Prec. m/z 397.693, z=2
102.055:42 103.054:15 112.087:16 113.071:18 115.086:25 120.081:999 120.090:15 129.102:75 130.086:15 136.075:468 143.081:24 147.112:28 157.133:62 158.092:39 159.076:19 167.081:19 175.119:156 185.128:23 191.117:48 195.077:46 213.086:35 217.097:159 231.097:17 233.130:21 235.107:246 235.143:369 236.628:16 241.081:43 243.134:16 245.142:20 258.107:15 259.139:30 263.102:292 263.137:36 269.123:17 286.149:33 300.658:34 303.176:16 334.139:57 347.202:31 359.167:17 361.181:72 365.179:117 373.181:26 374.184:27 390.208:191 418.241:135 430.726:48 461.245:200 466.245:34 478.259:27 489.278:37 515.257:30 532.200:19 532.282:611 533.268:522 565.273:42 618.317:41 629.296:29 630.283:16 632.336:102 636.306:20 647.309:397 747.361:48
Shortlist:
1. FDAASQR	99%
Elemental formula: C33H51N11O12 | Calculated mass: 793.3719 Da | Intensity explained: 53% | Cleavages seen: 6 of 6 | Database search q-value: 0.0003 | Observed mass: 793.371 Da | Stretches of unproven order: none
What each peak is: 120.08 -> Imm-F, 532.28 -> y5, 647.31 -> y6, 263.10 -> b2, 235.11 -> a2, 461.25 -> y4, 390.21 -> y3, 175.12 -> y1, 334.14 -> b3, 158.09 -> y1-NH3, 286.15 -> y2-NH3, 515.26 -> y5-NH3, 629.30 -> y6-H2O, 373.18 -> y3-NH3, 115.09 -> int(AA-CO), 143.08 -> int(AA), 159.08 -> int(AS), 630.28 -> y6-NH3, 112.09 -> Imm-R-NH3, 303.18 -> y2, 258.11 -> int(DAA)
Looks chimeric with: YVDAATR (2+), giving 263.14 -> b2, 347.20 -> y3, 418.24 -> y4, 533.27 -> y5, 632.34 -> y6

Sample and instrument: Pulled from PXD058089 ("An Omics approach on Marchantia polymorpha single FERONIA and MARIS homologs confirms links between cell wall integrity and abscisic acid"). The origin of the sample is Marchantia polymorpha. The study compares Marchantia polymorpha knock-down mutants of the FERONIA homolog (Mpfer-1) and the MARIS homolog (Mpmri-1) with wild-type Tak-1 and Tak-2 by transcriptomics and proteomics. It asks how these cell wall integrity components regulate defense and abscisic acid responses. Experimental condition: run type: fraction series; material: thallus with rhizoids; pooled conditions: Tak-1, Tak-2, Mpfer-1, Mpmri-1; extract: strong cation exchange fractionation; fraction: SCX fraction 5. The peptides result from digestion with trypsin. Data were collected with HCD fragmentation on Q Exactive Plus.